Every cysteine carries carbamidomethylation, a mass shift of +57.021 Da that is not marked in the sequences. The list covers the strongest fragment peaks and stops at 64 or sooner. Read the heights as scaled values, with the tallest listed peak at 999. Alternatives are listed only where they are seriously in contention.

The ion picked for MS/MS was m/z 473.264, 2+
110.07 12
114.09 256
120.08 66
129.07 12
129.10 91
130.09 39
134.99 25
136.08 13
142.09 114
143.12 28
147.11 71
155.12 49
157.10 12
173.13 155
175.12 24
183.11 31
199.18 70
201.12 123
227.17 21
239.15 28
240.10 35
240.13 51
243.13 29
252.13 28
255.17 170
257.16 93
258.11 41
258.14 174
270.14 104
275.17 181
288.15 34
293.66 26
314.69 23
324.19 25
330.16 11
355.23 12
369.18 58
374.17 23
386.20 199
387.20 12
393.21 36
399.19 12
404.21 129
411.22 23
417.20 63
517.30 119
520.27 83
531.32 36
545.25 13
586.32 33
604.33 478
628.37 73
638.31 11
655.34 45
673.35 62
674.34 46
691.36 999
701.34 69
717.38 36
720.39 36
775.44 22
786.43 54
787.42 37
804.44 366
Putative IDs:
- [Acetyl]-VLSSIEQK (confidence 50%)
- [Acetyl]-VISSIEQK (confidence 50%)
These differ only by I and L, which have the same mass.
Peak identities (first sequence):
114.09	a1
129.10	y1-H2O
130.09	y1-NH3
142.09	b1
147.11	y1
173.13	int. LS-CO
183.11	int. LS-H2O
201.12	int. LS
227.17	a2
240.10	int. EQ-H2O
243.13	int. IE
255.17	b2
257.16	y2-H2O
258.11	int. EQ
258.14	y2-NH3
270.14	int. LSS-H2O
275.17	y2
288.15	int. LSS
293.66	y5-H2O++
324.19	b3-H2O
330.16	int. SIE
386.20	y3-H2O
404.21	y3
411.22	b4-H2O
417.20	int. SSIE
517.30	y4
586.32	y5-H2O
604.33	y5
673.35	y6-H2O
674.34	y6-NH3
691.36	y6
786.43	y7-H2O
787.42	y7-NH3
804.44	y7

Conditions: Source organism: Homo sapiens. Digestion: trypsin. Tandem mass spectra were obtained by HCD.